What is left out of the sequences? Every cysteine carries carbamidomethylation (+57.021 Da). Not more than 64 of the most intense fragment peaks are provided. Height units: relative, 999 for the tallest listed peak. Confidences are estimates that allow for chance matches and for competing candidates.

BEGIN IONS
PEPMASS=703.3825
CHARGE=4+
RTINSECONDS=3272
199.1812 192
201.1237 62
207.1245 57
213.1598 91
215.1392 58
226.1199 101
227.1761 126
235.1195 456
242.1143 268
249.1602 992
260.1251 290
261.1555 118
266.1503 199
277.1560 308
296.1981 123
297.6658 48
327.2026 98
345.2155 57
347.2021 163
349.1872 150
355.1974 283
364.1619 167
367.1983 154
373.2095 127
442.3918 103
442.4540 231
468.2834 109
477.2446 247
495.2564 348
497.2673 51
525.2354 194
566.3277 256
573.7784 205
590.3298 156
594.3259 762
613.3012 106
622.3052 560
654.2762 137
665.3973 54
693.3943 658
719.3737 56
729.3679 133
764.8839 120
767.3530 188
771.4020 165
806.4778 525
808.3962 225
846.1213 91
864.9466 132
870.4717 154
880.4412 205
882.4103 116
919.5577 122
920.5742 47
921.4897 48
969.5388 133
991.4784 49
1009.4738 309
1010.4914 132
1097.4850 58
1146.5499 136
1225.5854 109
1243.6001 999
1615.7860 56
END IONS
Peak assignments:
261.1555,y2
525.2354,y4
654.2762,y5
767.3530,y6
880.4412,y7
1009.4738,y8
1146.5499,y9
573.7784,y9 2+
1243.6001,y10
622.3052,y10 2+
729.3679,y12 2+
764.8839,y13 2+
1615.7860,y14
808.3962,y14 2+
864.9466,y15 2+
921.4897,y16 2+
277.1560,b2
771.4020,b7
870.4717,b8
969.5388,b9
991.4784,y8-H2O
1225.5854,y10-H2O
613.3012,y10-H2O 2+
249.1602,a2
199.1812,internal-LI-CO
201.1237,internal-IS
207.1245,internal-PH-CO
213.1598,internal-VL
215.1392,internal-TL
227.1761,internal-LI
235.1195,internal-PH
242.1143,internal-SAT-H2O
260.1251,internal-SAT
266.1503,internal-PPA
327.2026,internal-QVV
364.1619,internal-PHE
367.1983,internal-PPAT
373.2095,internal-ISAT
477.2446,internal-LPHE
495.2564,internal-PPATQ
590.3298,internal-PHEIL
594.3259,internal-PPATQV
719.3737,internal-PHEILE
Possible sequences:
- YLPPATQVVLISATLPHEILEM(+31.99)TNK - probable, 90%
Theoretical neutral mass: 2809.4936 Da; Matched intensity: 74%; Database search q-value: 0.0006; Protein: Eukaryotic initiation factor 4A-III (EIF4A3, P38919); Position in protein: 207-231; Residues the ladder does not order: Y1-L2, P3-Q7, T14-L15, M22-T23, N24-K25

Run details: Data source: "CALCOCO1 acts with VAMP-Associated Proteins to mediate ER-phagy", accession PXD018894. The sample was taken from Homo sapiens. The proteins underwent trypsin digestion. The instrument was Q Exactive, and the fragmentation method was HCD.